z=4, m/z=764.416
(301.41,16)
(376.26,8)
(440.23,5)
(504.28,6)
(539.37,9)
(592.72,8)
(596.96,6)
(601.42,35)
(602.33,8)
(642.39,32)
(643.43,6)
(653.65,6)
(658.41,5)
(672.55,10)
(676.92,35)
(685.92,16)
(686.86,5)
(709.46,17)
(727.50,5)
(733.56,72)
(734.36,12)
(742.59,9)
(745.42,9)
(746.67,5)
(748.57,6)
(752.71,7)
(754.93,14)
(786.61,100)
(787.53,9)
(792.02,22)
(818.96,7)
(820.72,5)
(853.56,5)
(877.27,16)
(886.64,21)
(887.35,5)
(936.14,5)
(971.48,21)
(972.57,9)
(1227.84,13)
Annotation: {"376.26": "y1", "504.28": "y3", "601.42": "y4", "672.55": "y5", "786.61": "y13^2+", "886.64": "y15^2+", "936.14": "y16^2+", "658.41": "b4", "745.42": "b5", "642.39": "b10^2+", "742.59": "b12^2+", "1227.84": "b21^2+", "440.23": "b2-H2O", "539.37": "b3-H2O", "727.50": "b5-H2O", "733.56": "b12-H2O^2+", "301.41": "y4^2+ or a1", "602.33": "y4 13C"}
Best candidate: [TMT6plex]-VEVTSPNLDVSLPSMEVDIQAPGAK[TMT6plex]
Certainty: probable
Mods: a TMT 6/10/11-plex tag on the N-terminus and a TMT 6/10/11-plex tag on K25
Backbone bonds with an ion: 9 of 24
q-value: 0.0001
Source protein: Protein AHNAK2 (AHNAK2, Q8IVF2)
Residues: 4415-4439
Organism: Homo sapiens

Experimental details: Material from Homo sapiens was analysed. Sample details: fraction: 5. Protease used: trypsin. Mass spectrometer: Orbitrap Fusion Lumos. Fragmentation method: CID. The fragment scans are low resolution (about ±0.5 m/z).